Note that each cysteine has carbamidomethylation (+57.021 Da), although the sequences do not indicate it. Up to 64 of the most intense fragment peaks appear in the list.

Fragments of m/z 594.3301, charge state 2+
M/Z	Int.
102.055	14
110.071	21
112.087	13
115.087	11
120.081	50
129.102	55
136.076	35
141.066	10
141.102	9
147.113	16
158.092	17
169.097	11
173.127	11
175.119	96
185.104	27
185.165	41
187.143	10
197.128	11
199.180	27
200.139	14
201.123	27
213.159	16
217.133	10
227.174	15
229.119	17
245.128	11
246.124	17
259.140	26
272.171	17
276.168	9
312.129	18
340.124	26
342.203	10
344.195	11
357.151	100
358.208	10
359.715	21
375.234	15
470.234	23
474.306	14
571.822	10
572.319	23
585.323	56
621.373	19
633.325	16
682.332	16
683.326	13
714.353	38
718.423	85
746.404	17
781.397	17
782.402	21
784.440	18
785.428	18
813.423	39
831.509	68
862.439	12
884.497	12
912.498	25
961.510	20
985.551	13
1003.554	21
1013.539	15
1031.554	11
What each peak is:
112.087 immonium R-NH3
120.081 immonium F
158.092 y1-NH3
173.127 internal VT-CO
175.119 y1
185.104 b1
201.123 internal VT
217.133 internal PF-CO
229.119 internal DL
245.128 internal PF
259.140 y2-NH3
276.168 y2
340.124 b3-NH3
344.195 internal PFV
357.151 b3
358.208 y3-NH3
359.715 y6++
375.234 y3
470.234 b4
474.306 y4
585.323 precursor-H2O++
621.373 y5
714.353 b6
718.423 y6
785.428 a7
813.423 b7
831.509 y7
884.497 a8
912.498 b8
985.551 y9-H2O
1003.554 y9
1013.539 b9
Suggested sequence: [+27.9949]-RGDLPFVVTR 90%
Formula: C53H86N16O15
Calculated monoisotopic mass: 1186.6459 Da
Share of listed intensity explained: 62%
Bonds covered: 8 of 9
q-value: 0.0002
Protein: Myosin-9 (Myh9, Q8VDD5)
Protein positions: 1923-1932
Species: Mus musculus

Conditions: Taxon: Mus musculus. Sample conditions: genotype: wild type; material: spleen; extract: integral membrane fraction (carbonate-extracted); time: adult. Proteins were subjected to digestion with trypsin.